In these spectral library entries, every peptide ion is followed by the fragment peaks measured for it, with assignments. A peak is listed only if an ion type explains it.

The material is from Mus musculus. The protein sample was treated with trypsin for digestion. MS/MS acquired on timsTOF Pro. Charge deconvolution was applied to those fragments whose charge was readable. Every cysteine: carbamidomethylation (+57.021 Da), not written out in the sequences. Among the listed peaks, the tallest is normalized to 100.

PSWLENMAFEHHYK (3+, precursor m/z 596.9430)
m/z: 429.2257 | rel: 20 | annotation: y3-H2O
m/z: 447.2315 | rel: 17 | annotation: y3
m/z: 523.2256 | rel: 19 | annotation: y8-NH3++
m/z: 580.2465 | rel: 25 | annotation: y9-NH3++
m/z: 584.2944 | rel: 52 | annotation: y4
m/z: 591.2667 | rel: 23 | annotation: precursor-NH3+++
m/z: 613.2982 | rel: 30 | annotation: b5
m/z: 653.2772 | rel: 26 | annotation: y10++
m/z: 709.8332 | rel: 18 | annotation: y11++
m/z: 713.3433 | rel: 30 | annotation: y5
m/z: 794.3541 | rel: 26 | annotation: y12-NH3++
m/z: 858.3828 | rel: 18 | annotation: b7
m/z: 860.4003 | rel: 100 | annotation: y6
m/z: 931.4480 | rel: 48 | annotation: y7
m/z: 1045.4729 | rel: 20 | annotation: y8-NH3
m/z: 1691.7673 | rel: 22 | annotation: y13
Conf.: very high

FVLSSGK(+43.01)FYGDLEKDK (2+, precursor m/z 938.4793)
m/z: 447.2555 | rel: 4 | annotation: b4
m/z: 519.2770 | rel: 3 | annotation: y4
m/z: 573.3000 | rel: 3 | annotation: b6-H2O
m/z: 591.3246 | rel: 3 | annotation: b6
m/z: 632.3565 | rel: 10 | annotation: y5
m/z: 745.3940 | rel: 3 | annotation: b7-NH3
m/z: 747.3922 | rel: 4 | annotation: y6
m/z: 804.4218 | rel: 4 | annotation: y7
m/z: 806.8954 | rel: 7 | annotation: y14-NH3++
m/z: 967.4853 | rel: 2 | annotation: y8
m/z: 1114.5442 | rel: 11 | annotation: y9
m/z: 1429.7003 | rel: 3 | annotation: y12
m/z: 1629.8126 | rel: 18 | annotation: y14
m/z: 1875.9510 | rel: 100 | annotation: precursor
Conf.: high